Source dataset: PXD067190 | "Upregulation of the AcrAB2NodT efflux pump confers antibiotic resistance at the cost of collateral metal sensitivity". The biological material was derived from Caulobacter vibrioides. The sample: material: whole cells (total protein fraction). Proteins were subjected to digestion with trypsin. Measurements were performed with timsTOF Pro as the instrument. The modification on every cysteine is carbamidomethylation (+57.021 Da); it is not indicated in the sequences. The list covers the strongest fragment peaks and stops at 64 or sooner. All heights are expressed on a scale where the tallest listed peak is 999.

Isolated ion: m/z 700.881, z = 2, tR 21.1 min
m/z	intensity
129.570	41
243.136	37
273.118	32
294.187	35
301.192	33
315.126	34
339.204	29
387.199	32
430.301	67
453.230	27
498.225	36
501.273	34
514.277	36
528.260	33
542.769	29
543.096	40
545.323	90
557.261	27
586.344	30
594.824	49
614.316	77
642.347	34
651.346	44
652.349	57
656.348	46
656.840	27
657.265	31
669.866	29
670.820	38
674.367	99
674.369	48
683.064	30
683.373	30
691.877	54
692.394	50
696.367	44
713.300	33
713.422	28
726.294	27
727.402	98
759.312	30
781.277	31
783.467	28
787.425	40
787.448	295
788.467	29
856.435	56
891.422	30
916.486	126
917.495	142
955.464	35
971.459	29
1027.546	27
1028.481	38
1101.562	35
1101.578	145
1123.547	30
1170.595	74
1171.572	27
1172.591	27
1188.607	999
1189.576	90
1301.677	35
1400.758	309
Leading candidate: VISGQEIEDGLIK
Chance of being right: 99%
Monoisotopic mass: 1399.7559 Da; Intensity explained: 69%; Bonds covered: 9 of 12; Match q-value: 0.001; Observed mass: 1399.747 Da; Order not shown by the fragments: G4-Q5, L11-K13
Interpreted peaks: 273.12 -> int(SGQ), 315.13 -> int(GQE), 339.20 -> b4-H2O+, 430.30 -> y4+, 514.28 -> y9-NH3++, 542.77 -> y10-NH3++, 545.32 -> y5+, 614.32 -> b6+, 642.35 -> y12-H2O++, 651.35 -> y12++, 656.35 -> y6-H2O+, 674.37 -> y6+, 691.88 -> prec-H2O++, 727.40 -> b7+, 787.45 -> y7+, 856.44 -> b8+, 916.49 -> y8+, 917.50 -> y8+ 13C, 971.46 -> b9+, 1027.55 -> y9-NH3+, 1028.48 -> b10+, 1101.58 -> y10+, 1123.55 -> b11-H2O+, 1170.60 -> y11-H2O+, 1171.57 -> y11-NH3+, 1188.61 -> y11+, 1301.68 -> y12+, 1400.76 -> prec+